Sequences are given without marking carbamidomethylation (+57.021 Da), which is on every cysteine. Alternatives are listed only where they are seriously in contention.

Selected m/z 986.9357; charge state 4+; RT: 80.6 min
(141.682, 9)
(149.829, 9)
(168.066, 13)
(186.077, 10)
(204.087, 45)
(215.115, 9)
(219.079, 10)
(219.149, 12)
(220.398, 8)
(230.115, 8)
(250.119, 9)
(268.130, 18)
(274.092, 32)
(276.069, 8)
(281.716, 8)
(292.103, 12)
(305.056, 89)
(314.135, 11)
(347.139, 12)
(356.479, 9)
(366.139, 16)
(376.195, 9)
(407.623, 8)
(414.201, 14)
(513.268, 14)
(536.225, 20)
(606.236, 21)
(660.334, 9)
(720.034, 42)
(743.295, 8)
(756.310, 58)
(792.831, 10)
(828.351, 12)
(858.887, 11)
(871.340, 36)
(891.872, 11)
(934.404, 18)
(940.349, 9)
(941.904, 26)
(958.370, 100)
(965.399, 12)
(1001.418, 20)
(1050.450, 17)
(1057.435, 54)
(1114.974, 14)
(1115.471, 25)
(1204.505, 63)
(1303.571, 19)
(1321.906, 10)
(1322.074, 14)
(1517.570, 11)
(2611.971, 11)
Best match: SMQPGSDQNHFCQPTDVAVEPSTGAVFVSDGYCNSR
Posterior probability: 0.90
Close rivals: none
Modifications: only the fixed ones
Elemental formula: C164H246N48O60S3
Calculated mass: 3943.6836 Da
Error: +7.6 ppm
Intensity explained: 48%
Cleavages seen: 13 of 35
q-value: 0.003
Taxon: Mus musculus
Marked peaks:
219.079	b2
230.115	int. TGA
314.135	int. PTD
347.139	b3
376.195	y3
414.201	int. PSTGA
513.268	int. PSTGAV
536.225	y4
756.310	y6
858.887	y16 2+
871.340	y7
958.370	y8
965.399	b17 2+
1050.450	b19 2+
1057.435	y9
1114.974	b20 2+
1115.471	b20 2+ isotope
1204.505	y10
1303.571	y11

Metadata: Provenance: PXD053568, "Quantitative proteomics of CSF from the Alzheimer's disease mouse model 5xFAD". Taxon: Mus musculus. Recorded for this sample: material: cerebrospinal fluid. The proteins had been digested by trypsin. Instrument used: Q Exactive HF. Fragmentation used: HCD.